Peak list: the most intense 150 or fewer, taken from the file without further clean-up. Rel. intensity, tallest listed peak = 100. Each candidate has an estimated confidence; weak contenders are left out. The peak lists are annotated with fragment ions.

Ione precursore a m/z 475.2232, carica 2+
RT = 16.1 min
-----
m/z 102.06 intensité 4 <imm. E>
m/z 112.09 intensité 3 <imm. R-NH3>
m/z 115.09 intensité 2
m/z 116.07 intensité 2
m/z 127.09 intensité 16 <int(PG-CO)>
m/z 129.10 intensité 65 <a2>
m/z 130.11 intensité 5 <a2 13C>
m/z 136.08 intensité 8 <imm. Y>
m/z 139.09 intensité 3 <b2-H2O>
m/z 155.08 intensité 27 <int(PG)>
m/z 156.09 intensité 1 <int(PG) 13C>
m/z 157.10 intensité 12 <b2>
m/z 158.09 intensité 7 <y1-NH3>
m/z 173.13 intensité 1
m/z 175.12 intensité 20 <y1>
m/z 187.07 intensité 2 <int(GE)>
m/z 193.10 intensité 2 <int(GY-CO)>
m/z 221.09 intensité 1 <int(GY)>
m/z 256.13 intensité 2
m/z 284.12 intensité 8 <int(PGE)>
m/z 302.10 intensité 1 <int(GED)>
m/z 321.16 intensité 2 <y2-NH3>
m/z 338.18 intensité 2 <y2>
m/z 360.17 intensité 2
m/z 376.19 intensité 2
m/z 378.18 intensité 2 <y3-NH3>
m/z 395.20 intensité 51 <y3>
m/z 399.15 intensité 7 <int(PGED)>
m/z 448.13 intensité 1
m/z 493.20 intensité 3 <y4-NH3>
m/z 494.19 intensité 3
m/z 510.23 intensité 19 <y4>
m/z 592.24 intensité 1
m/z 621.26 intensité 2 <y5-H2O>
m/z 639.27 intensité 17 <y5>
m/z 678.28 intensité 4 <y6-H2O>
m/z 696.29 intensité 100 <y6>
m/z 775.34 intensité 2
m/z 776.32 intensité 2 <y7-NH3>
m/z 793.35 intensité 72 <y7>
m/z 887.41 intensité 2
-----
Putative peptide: GVPGEDGYR
Probability correct: 99%
Could also be: -
Calculated mass: 948.4301 Da
Explained intensity: 96%
Bond coverage: 7 of 8
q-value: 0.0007
Organism: Equus caballus
Precursor neutral mass: 948.432 Da
Residues the ladder does not order: G1-V2

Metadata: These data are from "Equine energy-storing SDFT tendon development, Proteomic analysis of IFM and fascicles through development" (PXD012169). Source organism: Equus caballus. Sample conditions: material: superficial digital flexor tendon interfascicular matrix. Digest: trypsin. MS instrument: Q Exactive.